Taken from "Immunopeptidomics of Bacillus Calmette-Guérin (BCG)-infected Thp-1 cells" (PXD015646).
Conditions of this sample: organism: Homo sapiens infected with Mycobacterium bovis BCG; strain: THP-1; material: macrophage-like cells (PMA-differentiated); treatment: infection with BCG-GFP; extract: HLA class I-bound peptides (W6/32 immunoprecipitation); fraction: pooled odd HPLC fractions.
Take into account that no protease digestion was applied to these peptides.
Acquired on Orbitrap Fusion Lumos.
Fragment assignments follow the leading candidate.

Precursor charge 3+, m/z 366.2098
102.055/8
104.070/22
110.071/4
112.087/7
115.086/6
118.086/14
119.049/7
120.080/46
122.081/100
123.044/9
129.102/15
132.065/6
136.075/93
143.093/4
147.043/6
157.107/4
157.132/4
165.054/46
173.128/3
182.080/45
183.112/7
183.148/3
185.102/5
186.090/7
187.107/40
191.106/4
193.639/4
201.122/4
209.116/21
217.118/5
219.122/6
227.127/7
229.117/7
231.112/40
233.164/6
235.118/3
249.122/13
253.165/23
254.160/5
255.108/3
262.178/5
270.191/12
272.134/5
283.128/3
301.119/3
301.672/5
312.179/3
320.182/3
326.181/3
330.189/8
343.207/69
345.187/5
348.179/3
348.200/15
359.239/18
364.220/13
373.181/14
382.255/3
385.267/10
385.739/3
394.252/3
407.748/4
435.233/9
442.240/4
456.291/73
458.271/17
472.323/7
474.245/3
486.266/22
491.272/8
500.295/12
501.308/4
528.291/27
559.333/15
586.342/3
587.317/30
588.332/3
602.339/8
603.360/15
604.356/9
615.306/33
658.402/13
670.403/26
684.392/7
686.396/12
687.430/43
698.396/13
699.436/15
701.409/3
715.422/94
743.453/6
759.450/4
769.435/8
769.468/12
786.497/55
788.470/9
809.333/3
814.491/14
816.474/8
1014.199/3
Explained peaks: 182.080 = y1 | 283.128 = y2 | 382.255 = b3 | 602.339 = b5 | 301.672 = b5(2+) | 715.422 = b6 | 814.491 = b7 | 407.748 = b7(2+) | 458.271 = b8(2+) | 528.291 = b4-NH3 | 698.396 = b6-NH3 | 687.430 = a6 | 786.497 = a7 | 474.245 = int PRYG | 686.396 = int PRYGLV | 112.087 = immonium R-NH3 | 136.075 = immonium Y
Likeliest peptide: KPRYGLVTY [secure, 99%]
Modified residues: none | Elemental formula: C52H81N13O13 | Mass error: -0.1 ppm | Bond coverage: 5 of 8 | Protein: Complement factor B (CFB, P00751) | Residues: 306-314 | Precursor neutral mass: 1095.608 Da | Stretches of unproven order: K1-R3, Y4-G5